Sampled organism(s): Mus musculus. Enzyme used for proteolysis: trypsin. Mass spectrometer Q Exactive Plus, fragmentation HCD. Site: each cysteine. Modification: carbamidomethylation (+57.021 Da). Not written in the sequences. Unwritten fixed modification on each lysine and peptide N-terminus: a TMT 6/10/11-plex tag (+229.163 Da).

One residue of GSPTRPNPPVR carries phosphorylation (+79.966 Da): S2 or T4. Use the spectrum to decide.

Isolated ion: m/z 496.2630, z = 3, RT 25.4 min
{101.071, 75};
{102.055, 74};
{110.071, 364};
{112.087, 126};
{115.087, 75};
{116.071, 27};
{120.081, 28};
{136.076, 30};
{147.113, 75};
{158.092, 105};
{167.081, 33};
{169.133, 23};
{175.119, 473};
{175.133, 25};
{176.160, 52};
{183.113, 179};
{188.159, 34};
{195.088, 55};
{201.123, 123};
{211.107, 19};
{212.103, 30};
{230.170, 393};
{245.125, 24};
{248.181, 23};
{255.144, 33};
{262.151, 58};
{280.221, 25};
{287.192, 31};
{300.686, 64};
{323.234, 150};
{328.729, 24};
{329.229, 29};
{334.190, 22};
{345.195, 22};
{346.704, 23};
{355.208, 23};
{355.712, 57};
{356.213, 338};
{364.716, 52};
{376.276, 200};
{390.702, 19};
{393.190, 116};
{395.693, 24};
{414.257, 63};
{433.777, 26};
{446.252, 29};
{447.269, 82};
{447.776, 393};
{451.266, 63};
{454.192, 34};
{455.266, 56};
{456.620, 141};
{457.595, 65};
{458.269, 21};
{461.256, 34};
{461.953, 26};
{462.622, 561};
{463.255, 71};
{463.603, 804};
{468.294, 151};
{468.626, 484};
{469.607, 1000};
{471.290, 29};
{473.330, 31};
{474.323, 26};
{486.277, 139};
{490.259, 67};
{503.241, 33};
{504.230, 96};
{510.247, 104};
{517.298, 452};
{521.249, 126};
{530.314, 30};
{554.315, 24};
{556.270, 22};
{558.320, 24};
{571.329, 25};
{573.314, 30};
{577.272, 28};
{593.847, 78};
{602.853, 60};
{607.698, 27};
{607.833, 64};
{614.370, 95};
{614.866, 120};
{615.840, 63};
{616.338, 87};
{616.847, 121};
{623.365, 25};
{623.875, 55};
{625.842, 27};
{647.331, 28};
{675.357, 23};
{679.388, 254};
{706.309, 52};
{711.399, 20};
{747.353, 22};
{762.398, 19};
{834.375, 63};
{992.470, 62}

GS[Phospho]PTRPNPPVR, modified at S2. The evidence from b2 at 454.192 and y9^2 at 517.298 fits S2 and not T4.

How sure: 0.99
Identified fragments: parent-H3PO4^3 (463.603), y1 (175.119), y9^2 (517.298), cleaved tag (230.170), b2-H3PO4 (356.213), y6 (679.388), y4 (468.294), imm R-NH3 (112.087), y1-NH3 (158.092), b7^2 (510.247), parent-H2O^3 (490.259), y4-NH3 (451.266), b5-H3PO4^2 (355.712), b7-H3PO4^2 (461.256), b2 (454.192), b1 (287.192), b5-H2O^2 (395.693), b4-H3PO4 (554.315), internal PTR (355.208)